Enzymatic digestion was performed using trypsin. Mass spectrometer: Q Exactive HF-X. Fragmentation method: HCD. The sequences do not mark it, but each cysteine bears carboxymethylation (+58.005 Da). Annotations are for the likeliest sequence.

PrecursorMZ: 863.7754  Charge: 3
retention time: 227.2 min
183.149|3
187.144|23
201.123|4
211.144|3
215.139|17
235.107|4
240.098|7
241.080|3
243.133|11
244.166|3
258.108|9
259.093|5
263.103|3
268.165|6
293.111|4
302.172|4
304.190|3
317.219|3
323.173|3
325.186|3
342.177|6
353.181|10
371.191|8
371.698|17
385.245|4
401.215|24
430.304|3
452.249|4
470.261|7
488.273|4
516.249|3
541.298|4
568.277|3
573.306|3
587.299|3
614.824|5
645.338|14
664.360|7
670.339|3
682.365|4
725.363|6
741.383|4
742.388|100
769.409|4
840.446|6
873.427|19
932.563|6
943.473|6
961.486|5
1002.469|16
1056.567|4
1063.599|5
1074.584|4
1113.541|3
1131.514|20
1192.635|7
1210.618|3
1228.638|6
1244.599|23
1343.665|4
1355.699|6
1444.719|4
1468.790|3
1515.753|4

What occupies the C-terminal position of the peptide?
Arginine (R).

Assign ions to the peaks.
* 187.144 = a2+
* 201.123 = int. LS
* 215.139 = b2+
* 241.080 = int. EE-H2O
* 243.133 = int. LE
* 259.093 = int. EE
* 302.172 = b3+
* 323.173 = y5++
* 371.191 = b4-H2O+
* 371.698 = y6++
* 385.245 = int. VLAT
* 401.215 = y3+
* 470.261 = b5-H2O+
* 488.273 = b5+
* 541.298 = b6-H2O+
* 568.277 = int. PPFPE
* 645.338 = y5+
* 725.363 = y6-NH3+
* 742.388 = y6+
* 873.427 = y7+
* 943.473 = b10-H2O+
* 961.486 = b10+
* 1002.469 = y8+
* 1056.567 = b11-H2O+
* 1074.584 = b11+
* 1131.514 = y9+
* 1228.638 = b13-H2O+
* 1244.599 = y10+
* 1343.665 = y11+
* 1444.719 = y12+
* 1515.753 = y13+

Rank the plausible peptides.
TLSSVASTDVLATVLEEMPPFPER
Chance of being right: 99%

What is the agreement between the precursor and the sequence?
The computed m/z is 863.7754; the error is therefore 0.0 ppm.

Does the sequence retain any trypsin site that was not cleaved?
The peptide contains none.

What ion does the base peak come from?
You are looking at y6+ at m/z 742.388, which corresponds to the last 6 residues (PPFPER), charge 1+.